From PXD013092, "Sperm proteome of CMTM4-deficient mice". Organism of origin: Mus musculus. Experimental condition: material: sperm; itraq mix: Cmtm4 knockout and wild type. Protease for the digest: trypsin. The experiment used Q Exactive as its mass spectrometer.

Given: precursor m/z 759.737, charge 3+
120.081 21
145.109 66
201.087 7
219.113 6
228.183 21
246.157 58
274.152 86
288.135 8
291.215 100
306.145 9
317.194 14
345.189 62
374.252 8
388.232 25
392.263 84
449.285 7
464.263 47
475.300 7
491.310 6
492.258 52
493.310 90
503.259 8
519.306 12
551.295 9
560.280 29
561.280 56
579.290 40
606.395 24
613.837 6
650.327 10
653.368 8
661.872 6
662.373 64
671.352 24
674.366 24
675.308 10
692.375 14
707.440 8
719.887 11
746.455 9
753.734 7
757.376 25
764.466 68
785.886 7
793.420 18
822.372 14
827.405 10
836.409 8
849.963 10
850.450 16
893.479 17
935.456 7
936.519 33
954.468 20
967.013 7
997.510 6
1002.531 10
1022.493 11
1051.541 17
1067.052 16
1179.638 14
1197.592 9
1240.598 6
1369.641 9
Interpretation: [+144.1021]-EAFSLFDK[+144.1021]DGDGTITTK[+144.1021]
Posterior probability: 0.99
Modified residues: an iTRAQ 4-plex tag on the N-terminus, an iTRAQ 4-plex tag on K8 and an iTRAQ 4-plex tag on K17 | Calculated mass: 2276.1902 Da | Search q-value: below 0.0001 | Precursor neutral mass: 2276.189 Da | Order taken from the database: G10-D11
Annotation:
- imm F, 120.081
- cleaved tag, 145.109
- int. AF, 219.113
- a1, 246.157
- b1, 274.152
- int. AFS-H2O, 288.135
- y1, 291.215
- int. AFS, 306.145
- a2, 317.194
- b2, 345.189
- y2-H2O, 374.252
- int. DK[+144.1021], 388.232
- y2, 392.263
- a3, 464.263
- y3-H2O, 475.300
- b3, 492.258
- y3, 493.310
- int. DK[+144.1021]D, 503.259
- a4, 551.295
- int. DK[+144.1021]DG, 560.280
- b4-H2O, 561.280
- b4, 579.290
- y4, 606.395
- b8²⁺, 613.837
- int. FDK[+144.1021]D, 650.327
- y10-H2O²⁺, 653.368
- y10²⁺, 662.373
- b9²⁺, 671.352
- b5-H2O, 674.366
- b5, 692.375
- y5, 707.440
- y11²⁺, 719.887
- y6-H2O, 746.455
- parent-H2O³⁺, 753.734
- b11²⁺, 757.376
- y6, 764.466
- b12²⁺, 785.886
- y12²⁺, 793.420
- b13-H2O²⁺, 827.405
- b13²⁺, 836.409
- y13²⁺, 849.963
- y14²⁺, 893.479
- y8, 936.519
- b7, 954.468
- y15²⁺, 967.013
- y16²⁺, 1002.531
- y9, 1051.541